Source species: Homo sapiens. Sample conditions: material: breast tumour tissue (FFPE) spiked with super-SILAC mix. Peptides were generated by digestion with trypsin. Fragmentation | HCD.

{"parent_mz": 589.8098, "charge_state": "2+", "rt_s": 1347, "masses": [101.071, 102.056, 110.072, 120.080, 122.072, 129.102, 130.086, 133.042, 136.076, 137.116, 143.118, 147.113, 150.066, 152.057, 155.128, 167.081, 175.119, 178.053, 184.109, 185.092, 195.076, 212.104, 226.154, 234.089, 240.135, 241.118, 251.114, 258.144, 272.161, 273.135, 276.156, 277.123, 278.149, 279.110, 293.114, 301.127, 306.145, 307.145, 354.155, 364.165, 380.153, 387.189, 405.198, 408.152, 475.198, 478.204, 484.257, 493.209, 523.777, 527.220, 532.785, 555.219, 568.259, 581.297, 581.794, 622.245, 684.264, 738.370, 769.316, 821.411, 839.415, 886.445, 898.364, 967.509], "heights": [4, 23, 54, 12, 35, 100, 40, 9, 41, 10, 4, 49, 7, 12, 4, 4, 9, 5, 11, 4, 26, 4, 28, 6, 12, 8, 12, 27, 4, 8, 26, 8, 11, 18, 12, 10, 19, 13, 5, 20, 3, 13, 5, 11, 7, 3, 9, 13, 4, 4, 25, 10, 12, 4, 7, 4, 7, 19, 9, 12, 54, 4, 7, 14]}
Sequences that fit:
1. NPKTGIYEEK (high, 99%)
Chemical formula: C52H83N13O18; Explained intensity: 58%; Bond coverage: 8 of 9; Protein match: Calnexin (CANX, P27824); Organism: Homo sapiens
What each peak is: 129.10 = y(1)-H2O, 839.42 = y(7), 147.11 = y(1), 136.08 = imm(Y), 130.09 = y(1)-NH3, 226.15 = internal PK, 258.14 = y(2)-H2O, 276.16 = y(2), 195.08 = b(2)-NH3, 532.79 = y(9)++, 102.06 = imm(E), 738.37 = y(6), 967.51 = y(8), 387.19 = y(3)-H2O, 293.11 = internal YE, 568.26 = y(4), 821.41 = y(7)-H2O, 184.11 = a(2), 484.26 = y(8)++, 405.20 = y(3), 523.78 = y(9)-H2O++, 581.30 = precursor-NH3++, 272.16 = internal TGI, 212.10 = b(2)